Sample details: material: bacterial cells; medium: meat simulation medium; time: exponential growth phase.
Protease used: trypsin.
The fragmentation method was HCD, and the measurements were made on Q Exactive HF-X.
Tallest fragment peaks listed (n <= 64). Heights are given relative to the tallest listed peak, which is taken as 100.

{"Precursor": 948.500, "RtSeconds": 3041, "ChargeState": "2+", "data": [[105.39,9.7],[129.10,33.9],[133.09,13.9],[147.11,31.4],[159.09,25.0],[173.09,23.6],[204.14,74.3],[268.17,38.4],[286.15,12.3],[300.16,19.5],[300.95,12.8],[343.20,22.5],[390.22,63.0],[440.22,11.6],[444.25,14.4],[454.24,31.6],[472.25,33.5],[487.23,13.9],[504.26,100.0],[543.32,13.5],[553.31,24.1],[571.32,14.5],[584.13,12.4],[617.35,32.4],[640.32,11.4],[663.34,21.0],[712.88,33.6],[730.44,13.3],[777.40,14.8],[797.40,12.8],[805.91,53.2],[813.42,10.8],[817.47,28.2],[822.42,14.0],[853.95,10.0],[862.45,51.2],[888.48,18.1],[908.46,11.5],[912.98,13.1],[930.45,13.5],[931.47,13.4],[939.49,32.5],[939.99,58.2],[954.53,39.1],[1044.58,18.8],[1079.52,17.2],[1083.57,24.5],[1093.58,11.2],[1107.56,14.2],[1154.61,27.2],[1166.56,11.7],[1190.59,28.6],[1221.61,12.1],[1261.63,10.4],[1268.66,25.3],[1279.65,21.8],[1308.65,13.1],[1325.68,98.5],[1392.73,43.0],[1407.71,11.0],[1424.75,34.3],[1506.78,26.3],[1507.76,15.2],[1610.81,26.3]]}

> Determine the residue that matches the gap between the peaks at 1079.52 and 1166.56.
A difference of 87.04 is observed; it matches serine (S), residue mass 87.03.

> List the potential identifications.
ATIGEVGNAEHSLINWGK [99%]

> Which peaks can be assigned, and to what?
y1-H2O = 129.10 | y1 = 147.11 | Imm-W = 159.09 | b2 = 173.09 | y2 = 204.14 | b3-H2O = 268.17 | int(GEV) = 286.15 | int(IGE) = 300.16 | b4 = 343.20 | y3 = 390.22 | a5 = 444.25 | b5-H2O = 454.24 | b5 = 472.25 | y4-NH3 = 487.23 | y4 = 504.26 | a6 = 543.32 | b6-H2O = 553.31 | b6 = 571.32 | y5 = 617.35 | b13^2+ = 640.32 | y12^2+ = 663.34 | y13^2+ = 712.88 | y6 = 730.44 | y14^2+ = 777.40 | y15-NH3^2+ = 797.40 | y15^2+ = 805.91 | b9 = 813.42 | y7 = 817.47 | y16-NH3^2+ = 853.95 | y16^2+ = 862.45 | y17^2+ = 912.98 | precursor-H2O^2+ = 939.49 | precursor-NH3^2+ = 939.99 | y8 = 954.53 | b11 = 1079.52 | y9 = 1083.57 | y10 = 1154.61 | b12 = 1166.56 | b13-H2O = 1261.63 | y11 = 1268.66 | b13 = 1279.65 | y12-NH3 = 1308.65 | y12 = 1325.68 | b14 = 1392.73 | y13-NH3 = 1407.71 | y13 = 1424.75 | b15 = 1506.78 | y15 = 1610.81

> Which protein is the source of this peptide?
Large ribosomal subunit protein uL2 (rplB, A0AB35G078, Leuconostoc gelidum), residues 190 to 207.